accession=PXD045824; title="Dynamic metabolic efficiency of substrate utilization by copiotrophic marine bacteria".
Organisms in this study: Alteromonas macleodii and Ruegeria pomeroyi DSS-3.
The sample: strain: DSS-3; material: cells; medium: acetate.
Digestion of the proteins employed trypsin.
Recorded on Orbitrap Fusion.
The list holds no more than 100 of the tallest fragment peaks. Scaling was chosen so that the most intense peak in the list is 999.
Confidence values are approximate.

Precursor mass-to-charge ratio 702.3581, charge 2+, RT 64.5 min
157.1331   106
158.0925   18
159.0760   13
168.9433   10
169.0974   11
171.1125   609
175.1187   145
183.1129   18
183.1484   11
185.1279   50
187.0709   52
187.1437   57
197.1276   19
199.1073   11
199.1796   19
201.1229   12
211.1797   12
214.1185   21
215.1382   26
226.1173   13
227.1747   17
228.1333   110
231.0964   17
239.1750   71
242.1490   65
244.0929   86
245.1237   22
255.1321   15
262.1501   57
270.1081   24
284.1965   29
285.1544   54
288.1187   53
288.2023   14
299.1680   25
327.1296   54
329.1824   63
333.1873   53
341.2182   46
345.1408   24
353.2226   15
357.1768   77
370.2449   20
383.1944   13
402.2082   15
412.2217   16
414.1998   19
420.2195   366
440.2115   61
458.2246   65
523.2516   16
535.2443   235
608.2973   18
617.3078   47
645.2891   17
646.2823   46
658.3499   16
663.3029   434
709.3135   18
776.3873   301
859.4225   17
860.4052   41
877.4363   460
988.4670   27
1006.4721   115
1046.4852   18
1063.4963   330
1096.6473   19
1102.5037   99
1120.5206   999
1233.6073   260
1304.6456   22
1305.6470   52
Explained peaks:
* 157.1331 = internal AL-CO
* 158.0925 = y(1)-NH3
* 159.0760 = internal SA
* 171.1125 = b(2)
* 175.1187 = y(1)
* 185.1279 = internal AL
* 187.0709 = internal GE
* 187.1437 = internal TL-CO
* 197.1276 = internal TL-H2O
* 215.1382 = internal TL
* 228.1333 = internal LGG
* 231.0964 = internal ET
* 242.1490 = internal LQ
* 244.0929 = internal QD
* 245.1237 = y(2)-NH3
* 262.1501 = y(2)
* 270.1081 = internal GET-H2O
* 284.1965 = b(3)
* 288.1187 = internal GET
* 333.1873 = y(3)
* 341.2182 = b(4)
* 345.1408 = internal GGET
* 357.1768 = internal LQD
* 402.2082 = y(4)-H2O
* 420.2195 = y(4)
* 458.2246 = internal TLQD
* 523.2516 = y(10)-H2O++
* 535.2443 = y(5)
* 608.2973 = y(12)-H2O++
* 617.3078 = y(12)++
* 645.2891 = y(6)-H2O
* 646.2823 = y(6)-NH3
* 663.3029 = y(6)
* 776.3873 = y(7)
* 859.4225 = y(8)-H2O
* 860.4052 = y(8)-NH3
* 877.4363 = y(8)
* 988.4670 = y(9)-H2O
* 1006.4721 = y(9)
* 1063.4963 = y(10)
* 1102.5037 = y(11)-H2O
* 1120.5206 = y(11)
* 1233.6073 = y(12)
* 1304.6456 = y(13)
Proposed peptides:
- VALGGETLQDSASR, probability 99%
Error: -2.5 ppm; Share of listed intensity explained: 89%; Backbone bonds with an ion: 13 of 13; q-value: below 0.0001; Taxon: Ruegeria pomeroyi